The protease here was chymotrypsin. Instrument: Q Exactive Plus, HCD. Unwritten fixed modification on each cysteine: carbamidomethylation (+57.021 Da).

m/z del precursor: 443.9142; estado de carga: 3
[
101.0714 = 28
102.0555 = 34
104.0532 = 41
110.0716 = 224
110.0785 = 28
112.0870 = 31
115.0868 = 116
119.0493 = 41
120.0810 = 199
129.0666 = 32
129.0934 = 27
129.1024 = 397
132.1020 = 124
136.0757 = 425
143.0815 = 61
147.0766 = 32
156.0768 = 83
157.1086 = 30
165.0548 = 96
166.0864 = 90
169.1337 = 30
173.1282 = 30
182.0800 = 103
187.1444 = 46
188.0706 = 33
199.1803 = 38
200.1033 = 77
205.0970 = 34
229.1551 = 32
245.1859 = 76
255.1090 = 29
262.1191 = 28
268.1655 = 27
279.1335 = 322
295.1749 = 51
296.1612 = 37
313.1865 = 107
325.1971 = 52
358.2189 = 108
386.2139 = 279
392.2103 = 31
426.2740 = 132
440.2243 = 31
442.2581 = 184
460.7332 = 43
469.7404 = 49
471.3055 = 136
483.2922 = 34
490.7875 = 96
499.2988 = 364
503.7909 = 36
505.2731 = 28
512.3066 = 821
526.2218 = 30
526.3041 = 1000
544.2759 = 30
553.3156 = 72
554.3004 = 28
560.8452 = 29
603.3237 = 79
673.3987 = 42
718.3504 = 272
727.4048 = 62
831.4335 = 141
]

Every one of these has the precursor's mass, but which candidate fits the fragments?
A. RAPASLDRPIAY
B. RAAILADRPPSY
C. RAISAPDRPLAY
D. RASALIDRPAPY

Answer: D

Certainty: very high
Fragment annotation: {"imm(R-NH3)": 112.0870, "imm(Y)": 136.0757, "y1+": 182.0800, "y2+": 279.1335, "internal RPA": 325.1971, "a4+": 358.2189, "b4+": 386.2139, "internal DRPA": 440.2243, "b8++": 442.2581, "a5+": 471.3055, "b9++": 490.7875, "b5+": 499.2988, "b10++": 526.3041, "y5+": 603.3237, "y6+": 718.3504, "b7+": 727.4048, "y7+": 831.4335}